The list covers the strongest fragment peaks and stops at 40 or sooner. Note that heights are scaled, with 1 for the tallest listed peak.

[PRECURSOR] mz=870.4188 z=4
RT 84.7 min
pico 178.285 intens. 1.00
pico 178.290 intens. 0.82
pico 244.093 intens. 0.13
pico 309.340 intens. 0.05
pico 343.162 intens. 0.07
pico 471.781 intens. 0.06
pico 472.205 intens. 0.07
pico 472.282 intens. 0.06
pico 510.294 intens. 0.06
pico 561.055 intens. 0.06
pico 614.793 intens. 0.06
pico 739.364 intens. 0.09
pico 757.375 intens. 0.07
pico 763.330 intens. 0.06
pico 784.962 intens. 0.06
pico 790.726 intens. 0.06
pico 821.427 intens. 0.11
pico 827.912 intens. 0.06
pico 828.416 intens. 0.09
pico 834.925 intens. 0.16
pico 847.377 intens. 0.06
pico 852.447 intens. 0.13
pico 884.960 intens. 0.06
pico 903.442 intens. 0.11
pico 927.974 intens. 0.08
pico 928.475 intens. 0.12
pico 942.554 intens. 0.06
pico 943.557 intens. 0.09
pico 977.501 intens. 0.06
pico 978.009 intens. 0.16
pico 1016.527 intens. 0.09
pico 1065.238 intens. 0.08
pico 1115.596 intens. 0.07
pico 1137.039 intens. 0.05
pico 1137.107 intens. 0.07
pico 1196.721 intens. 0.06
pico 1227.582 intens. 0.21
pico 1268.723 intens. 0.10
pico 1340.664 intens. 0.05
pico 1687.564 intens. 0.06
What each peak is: {"y10": 1227.582, "y11": 1340.664, "y15++": 834.925, "y17++": 927.974, "y18++": 977.501, "b2": 244.093, "b3": 343.162, "y17++ isotope": 928.475}
Leading candidate: DQVDYM(ox)DVSTQQVVSVGASLIPFLE(me)HDDANR (prob. 20%); alternatively DQVDYM(ox)DVSTQQVVSVGASLIPFLEHD(me)DANR (prob. 10%); alternatively DQVDYM(ox)DVSTQQVVSVGASLIPFLEHDD(me)ANR (prob. 10%)
Too few site-determining ions to place the modification firmly.
Measured neutral mass: 3477.646 Da

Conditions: Source organism: Escherichia coli. Recorded for this sample: fraction: peptide SEC fraction 6. The sample was digested using trypsin. The peptide ions were fragmented by HCD; the mass spectrometer was Orbitrap Fusion Lumos.